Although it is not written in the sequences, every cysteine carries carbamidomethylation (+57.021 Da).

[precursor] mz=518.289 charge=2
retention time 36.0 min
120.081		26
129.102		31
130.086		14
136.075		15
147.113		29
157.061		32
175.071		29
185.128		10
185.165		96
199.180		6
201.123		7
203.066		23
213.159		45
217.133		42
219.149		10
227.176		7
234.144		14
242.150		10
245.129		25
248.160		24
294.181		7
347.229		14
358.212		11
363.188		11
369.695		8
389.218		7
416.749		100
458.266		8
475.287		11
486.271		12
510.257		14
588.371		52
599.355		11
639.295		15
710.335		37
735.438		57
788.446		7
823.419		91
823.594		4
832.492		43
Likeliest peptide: VILAEFDTK
Assignment confidence: 0.99
Next best: none found
Modifications: none
Chemical formula: C48H78N10O15
Monoisotopic mass: 1034.5648 Da
Source protein: Trypsin I-P1 (AWC38_SpisGene2563, A0A2B4STU7)
Residues: 722-730
Protein's organism: Stylophora pistillata
Observed mass: 1034.563 Da
Fragment matches: 185.165 = a2+ | 823.419 = y7+ | 213.159 = b2+ | 710.335 = y6+ | 129.102 = y1-H2O+ | 147.113 = y1+ | 120.081 = immonium F | 248.160 = y2+ | 639.295 = y5+ | 510.257 = y4+ | 130.086 = y1-NH3+ | 363.188 = y3+

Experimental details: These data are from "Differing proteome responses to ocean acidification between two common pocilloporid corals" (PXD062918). Biological source: Stylophora pistillata. The study asks how two pocilloporid corals, Stylophora pistillata and Pocillopora damicornis, adjust their proteomes to ocean acidification. Colonies were kept for about two months in seawater at control (~480 ppm), moderate (~940 ppm) or high (~2800 ppm) pCO2, and whole-body tissue was analysed by label-free quantitative proteomics with three or more replicates per species and treatment. The sample: material: whole body tissue; treatment: seawater pCO2 ~940 ppm; time: 62 days; medium: seawater at 28 C; method: Q Exactive HF, label-free. Peptides were produced with trypsin as the protease. Fragmentation | HCD.